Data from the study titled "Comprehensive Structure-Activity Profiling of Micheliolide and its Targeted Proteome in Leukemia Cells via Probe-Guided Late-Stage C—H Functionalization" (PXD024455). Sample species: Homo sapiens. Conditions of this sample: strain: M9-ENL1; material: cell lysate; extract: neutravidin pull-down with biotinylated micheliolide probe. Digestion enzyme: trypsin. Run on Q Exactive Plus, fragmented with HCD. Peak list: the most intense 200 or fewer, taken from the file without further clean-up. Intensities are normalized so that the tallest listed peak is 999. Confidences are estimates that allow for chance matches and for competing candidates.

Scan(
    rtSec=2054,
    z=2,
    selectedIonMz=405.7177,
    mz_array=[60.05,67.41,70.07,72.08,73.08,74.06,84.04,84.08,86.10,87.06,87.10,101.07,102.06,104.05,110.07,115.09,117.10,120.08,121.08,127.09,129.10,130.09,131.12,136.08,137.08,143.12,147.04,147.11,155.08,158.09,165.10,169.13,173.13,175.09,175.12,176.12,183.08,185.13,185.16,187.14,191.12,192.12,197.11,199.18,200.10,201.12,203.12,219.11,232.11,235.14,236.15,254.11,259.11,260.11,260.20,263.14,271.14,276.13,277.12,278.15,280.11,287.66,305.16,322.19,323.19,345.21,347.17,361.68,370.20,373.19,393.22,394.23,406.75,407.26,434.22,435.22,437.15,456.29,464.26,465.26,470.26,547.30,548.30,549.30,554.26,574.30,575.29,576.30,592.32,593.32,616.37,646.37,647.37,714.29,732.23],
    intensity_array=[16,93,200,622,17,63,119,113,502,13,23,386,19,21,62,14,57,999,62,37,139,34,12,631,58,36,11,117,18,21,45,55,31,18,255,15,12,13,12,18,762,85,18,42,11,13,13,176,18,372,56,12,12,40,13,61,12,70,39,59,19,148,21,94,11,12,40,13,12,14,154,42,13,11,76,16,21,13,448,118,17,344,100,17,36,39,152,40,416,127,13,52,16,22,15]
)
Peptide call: AFQAAFR, 0.99
Modified residues: none
Molecular formula: C38H55N11O9
Mass error: +3.0 ppm
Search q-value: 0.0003
Protein: Condensin complex subunit 1 (NCAPD2, Q15021)
Location: 43-49
Protein's organism: Homo sapiens
Precursor neutral mass: 809.421 Da
Residues the ladder does not order: none
Identified fragments: y(1) 175.12 | y(2) 322.19 | y(3) 393.22 | y(4) 464.26 | y(5) 592.32 | y(6)^2 370.20 | b(2) 219.11 | b(3) 347.17 | y(1)-NH3 158.09 | y(2)-NH3 305.16 | y(5)-NH3 575.29 | y(6)-NH3^2 361.68 | a(2) 191.12 | QA internal 200.10 | QAA internal 271.14 | FQ internal 276.13 | imm. Q-NH3 84.04 | imm. Q 101.07 | imm. F 120.08 | imm. F+i 121.08 | y(1)+i 176.12 | a(2)+i 192.12 | y(2)+i 323.19 | y(3)+i 394.23 | y(4)+i 465.26 | y(5)-NH3+i 576.30 | y(5)+i 593.32